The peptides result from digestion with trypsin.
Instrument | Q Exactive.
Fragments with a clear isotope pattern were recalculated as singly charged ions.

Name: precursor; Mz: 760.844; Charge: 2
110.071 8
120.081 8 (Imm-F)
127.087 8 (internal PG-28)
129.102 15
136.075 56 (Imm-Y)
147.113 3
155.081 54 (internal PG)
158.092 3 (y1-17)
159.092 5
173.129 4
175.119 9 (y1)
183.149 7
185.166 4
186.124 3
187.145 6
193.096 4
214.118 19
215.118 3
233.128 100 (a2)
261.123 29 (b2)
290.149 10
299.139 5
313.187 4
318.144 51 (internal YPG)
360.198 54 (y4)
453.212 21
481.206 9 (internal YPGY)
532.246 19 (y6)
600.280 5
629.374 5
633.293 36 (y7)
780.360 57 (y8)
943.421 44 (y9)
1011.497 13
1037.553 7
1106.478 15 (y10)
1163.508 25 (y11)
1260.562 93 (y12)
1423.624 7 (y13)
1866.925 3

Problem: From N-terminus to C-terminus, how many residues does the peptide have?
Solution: Number of residues: 14.

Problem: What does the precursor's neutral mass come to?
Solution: Taking the proton mass 1.00728 off the m/z and then multiplying by 2 gives 1519.673 Da.

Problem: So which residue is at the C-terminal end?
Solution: That is arginine (R).

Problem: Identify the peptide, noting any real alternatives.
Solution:
1) PYPGYYFTGDGAGR | near certain, 99%

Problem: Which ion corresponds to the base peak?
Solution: The peak at m/z 233.128 is assigned to a2, which represents the first 2 residues (PY), charge 1+, minus CO.

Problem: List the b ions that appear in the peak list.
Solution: b2.